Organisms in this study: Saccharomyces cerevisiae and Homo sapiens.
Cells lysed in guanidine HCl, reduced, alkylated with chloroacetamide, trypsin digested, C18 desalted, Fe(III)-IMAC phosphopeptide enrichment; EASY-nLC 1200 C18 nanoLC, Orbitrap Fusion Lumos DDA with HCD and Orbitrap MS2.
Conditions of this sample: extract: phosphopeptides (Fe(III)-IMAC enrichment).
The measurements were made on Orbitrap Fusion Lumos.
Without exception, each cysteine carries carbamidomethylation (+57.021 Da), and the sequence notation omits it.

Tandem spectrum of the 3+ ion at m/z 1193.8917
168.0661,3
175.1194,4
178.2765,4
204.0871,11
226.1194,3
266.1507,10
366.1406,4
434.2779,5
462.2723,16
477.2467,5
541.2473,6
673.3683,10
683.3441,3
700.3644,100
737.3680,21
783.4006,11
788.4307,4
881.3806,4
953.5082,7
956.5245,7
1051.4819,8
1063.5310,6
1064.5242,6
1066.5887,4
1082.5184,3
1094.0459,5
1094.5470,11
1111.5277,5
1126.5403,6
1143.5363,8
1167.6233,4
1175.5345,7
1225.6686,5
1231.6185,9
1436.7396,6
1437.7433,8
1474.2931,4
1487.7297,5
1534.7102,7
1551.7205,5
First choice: not identified
Neutral mass: 3578.653 Da